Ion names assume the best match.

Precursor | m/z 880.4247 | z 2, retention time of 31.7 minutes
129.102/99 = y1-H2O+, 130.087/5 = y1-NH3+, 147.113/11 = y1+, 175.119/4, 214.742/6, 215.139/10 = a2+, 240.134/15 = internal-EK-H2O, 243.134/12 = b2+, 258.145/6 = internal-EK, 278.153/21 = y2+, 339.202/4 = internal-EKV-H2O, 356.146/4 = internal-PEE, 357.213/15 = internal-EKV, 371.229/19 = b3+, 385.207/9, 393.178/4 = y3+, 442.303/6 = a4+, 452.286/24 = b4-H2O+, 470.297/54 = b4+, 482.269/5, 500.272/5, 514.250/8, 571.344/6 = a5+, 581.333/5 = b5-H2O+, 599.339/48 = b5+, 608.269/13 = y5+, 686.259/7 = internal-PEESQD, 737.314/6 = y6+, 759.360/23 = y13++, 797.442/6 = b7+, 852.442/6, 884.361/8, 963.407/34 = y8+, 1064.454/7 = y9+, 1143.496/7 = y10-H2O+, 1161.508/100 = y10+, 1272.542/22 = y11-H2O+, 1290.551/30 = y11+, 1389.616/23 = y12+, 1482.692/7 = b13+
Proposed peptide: LEKVEPTPEESQDMK
P(correct): 0.99
Chemical formula: C74H122N18O29S
Mass error: +0.2 ppm
Share of listed intensity explained: 93%
Bond coverage: 11 of 14
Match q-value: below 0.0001
Protein match: POU domain, class 5, transcription factor 1 (Pou5f1, P20263)
Protein positions: 119-133
Species: Mus musculus
Order not shown by the fragments: L1-E2, P8-E9, S11-Q12

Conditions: The specimen is from Mus musculus. Conditions of this sample: material: nuclear extract; extract: GFP-trap immunoprecipitate. The protease used was trypsin. The instrument in this experiment was Q Exactive HF-X; ions were fragmented by HCD.